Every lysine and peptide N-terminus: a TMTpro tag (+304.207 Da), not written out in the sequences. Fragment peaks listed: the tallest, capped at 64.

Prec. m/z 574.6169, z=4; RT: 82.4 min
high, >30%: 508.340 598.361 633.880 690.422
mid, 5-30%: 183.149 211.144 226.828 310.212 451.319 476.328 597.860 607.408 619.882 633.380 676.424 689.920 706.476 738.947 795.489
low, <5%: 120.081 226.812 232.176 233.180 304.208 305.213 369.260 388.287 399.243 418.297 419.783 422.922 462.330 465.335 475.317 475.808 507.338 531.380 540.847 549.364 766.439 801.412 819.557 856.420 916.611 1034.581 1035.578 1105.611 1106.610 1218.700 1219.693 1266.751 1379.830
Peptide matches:
1. KTLEDAIPLVVGK | high, 99%
Modifications: only the fixed ones; Chemical formula: C87[13C]21H186N18[15N]6O28; Calculated monoisotopic mass: 2294.4395 Da; Precursor error: -0.4 ppm; Bonds covered: 12 of 12; Residues the ladder does not order: none
Fragment matches: internal IP-CO 183.149; internal IP 211.144; y3^2+ 304.208; whole tag 305.213; internal PLV 310.212; b1^2+ 369.260; b2^2+ 419.783; y1 451.319; b3^2+ 476.328; y2 508.340; b4^2+ 540.847; b5^2+ 598.361; y3 607.408; b6^2+ 633.880; b7^2+ 690.422; y4 706.476; b8^2+ 738.947; b9^2+ 795.489; y5 819.557; y6 916.611; b6 1266.751; b7 1379.830

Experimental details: Cleavage enzyme: trypsin. Acquired on Orbitrap Fusion Lumos.